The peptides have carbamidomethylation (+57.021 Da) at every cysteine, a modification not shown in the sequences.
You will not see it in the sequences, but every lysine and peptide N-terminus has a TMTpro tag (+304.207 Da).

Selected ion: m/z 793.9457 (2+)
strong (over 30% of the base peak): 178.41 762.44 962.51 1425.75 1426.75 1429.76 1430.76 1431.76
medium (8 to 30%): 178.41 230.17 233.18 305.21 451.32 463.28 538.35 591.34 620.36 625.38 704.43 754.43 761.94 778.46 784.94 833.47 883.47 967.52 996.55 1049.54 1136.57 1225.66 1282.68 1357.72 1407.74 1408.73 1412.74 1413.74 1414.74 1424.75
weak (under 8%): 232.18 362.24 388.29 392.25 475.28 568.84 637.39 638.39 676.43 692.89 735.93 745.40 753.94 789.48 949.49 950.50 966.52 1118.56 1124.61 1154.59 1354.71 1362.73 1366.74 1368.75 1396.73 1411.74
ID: GTQLEESSK
Estimated confidence: confident
Modified residues: only the fixed ones | Elemental formula: C55[13C]14H117N13[15N]4O24 | Matched intensity: 29% | Cleavages seen: 8 of 8 | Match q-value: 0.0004 | From protein: Ras-associated and pleckstrin homology domains-containing protein 1 (RAPH1, Q70E73) | Species: Homo sapiens
Fragment assignments:
- 451.32: y1
- 538.35: y2
- 625.38: y3
- 754.43: y4
- 883.47: y5
- 996.55: y6
- 1124.61: y7
- 1225.66: y8
- 362.24: b1
- 463.28: b2
- 591.34: b3
- 704.43: b4
- 833.47: b5
- 962.51: b6
- 1049.54: b7
- 1136.57: b8
- 1118.56: b8-H2O
- 676.43: a4
- 784.94: parent-H2O 2+
- 305.21: whole tag

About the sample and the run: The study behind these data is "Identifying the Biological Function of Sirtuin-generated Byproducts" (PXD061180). The biological material was derived from Homo sapiens. Experimental condition: strain: HCT116; material: cell lysate; extract: soluble fraction after 48-58 °C heat gradient; multiplexed treatments: water control, O-acetyl-ADP-ribose, ADP-ribose, nicotinamide, NAD, AMP (1 mM each). Digestion: trypsin. Instrument: Orbitrap Fusion Lumos; fragmentation: HCD.